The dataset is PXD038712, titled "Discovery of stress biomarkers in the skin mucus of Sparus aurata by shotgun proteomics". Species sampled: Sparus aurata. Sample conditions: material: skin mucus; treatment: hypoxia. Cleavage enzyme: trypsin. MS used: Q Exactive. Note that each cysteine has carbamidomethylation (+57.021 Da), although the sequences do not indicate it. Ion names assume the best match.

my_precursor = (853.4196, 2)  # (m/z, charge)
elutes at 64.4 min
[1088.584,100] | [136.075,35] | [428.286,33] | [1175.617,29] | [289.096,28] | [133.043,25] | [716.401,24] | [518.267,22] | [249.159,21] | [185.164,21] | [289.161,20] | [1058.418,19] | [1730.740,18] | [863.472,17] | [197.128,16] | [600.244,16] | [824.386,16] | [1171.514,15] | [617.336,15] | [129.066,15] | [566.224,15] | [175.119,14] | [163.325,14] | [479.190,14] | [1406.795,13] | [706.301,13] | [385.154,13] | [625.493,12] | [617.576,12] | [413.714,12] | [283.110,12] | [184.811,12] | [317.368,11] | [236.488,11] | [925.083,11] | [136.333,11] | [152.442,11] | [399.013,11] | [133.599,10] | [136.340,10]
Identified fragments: y1 +R = 175.119, y5 = 518.267, y6 +V = 617.336, y7 +V = 716.401, y8 +F = 863.472, y10 +PQ = 1088.584, y11 +S = 1175.617, b3-H2O = 385.154, b5-H2O = 600.244, imm C(cam) = 133.043
Top hit: ELCQSPQFVVNGATR (prob. 99%)
Modifications: only the fixed ones
Theoretical neutral mass: 1704.8254 Da
Precursor error: -0.4 ppm
Cleavages seen: 7 of 14
Species: Sparus aurata
Precursor neutral mass: 1704.825 Da